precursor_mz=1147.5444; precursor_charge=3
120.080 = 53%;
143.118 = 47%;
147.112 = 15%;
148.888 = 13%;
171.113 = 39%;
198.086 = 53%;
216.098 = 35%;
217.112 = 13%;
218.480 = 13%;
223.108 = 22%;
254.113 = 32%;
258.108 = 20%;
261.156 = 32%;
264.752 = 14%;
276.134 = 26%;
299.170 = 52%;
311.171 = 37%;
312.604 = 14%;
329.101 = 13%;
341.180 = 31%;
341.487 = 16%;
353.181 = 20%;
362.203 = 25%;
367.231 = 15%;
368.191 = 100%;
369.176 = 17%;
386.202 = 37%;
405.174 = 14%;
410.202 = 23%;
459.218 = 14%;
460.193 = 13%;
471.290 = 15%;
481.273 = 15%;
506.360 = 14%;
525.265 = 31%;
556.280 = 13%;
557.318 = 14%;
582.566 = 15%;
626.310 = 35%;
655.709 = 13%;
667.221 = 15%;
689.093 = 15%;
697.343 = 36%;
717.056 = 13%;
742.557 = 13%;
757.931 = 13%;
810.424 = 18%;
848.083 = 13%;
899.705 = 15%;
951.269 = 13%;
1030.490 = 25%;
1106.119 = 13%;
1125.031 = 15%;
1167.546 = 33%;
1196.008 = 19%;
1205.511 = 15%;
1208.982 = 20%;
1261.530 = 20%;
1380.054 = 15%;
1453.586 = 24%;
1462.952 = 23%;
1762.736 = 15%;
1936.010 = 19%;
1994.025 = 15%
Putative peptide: GLQSIFQEQGMAESVHTWQDHGYLATYTNK as its M+1 isotope
How sure: 90%
Modifications: none
Molecular formula: C152H223N41O49S
Theoretical neutral mass: 3438.5939 Da
Matched intensity: 41%
Bond coverage: 10 of 29
Organism: Homo sapiens
Measured neutral mass: 3439.611 Da (M+1 peak)
Order not fixed by the main ion series: G1-L2, I5-Y23
Assigned peaks: 120.080 is F immonium, 143.118 is a2, 147.112 is y1, 171.113 is b2, 261.156 is y2, 299.170 is b3, 362.203 is y3, 368.191 is b4-H2O, 369.176 is b4-NH3, 386.202 is b4, 405.174 is FQE internal, 481.273 is b5-H2O, 525.265 is y4, 626.310 is y5, 697.343 is y6, 810.424 is y7, 1167.546 is y20-H2O++

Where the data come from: Taxon: Homo sapiens. Sample details: clinical group: histologically normal; time: adult; material: ovary; extract: basic reversed-phase peptide fractionation; method: basic reversed-phase fractionation, LTQ Orbitrap Elite; fraction: 22. Proteins were proteolysed with trypsin. The technique used to fragment the peptides was HCD.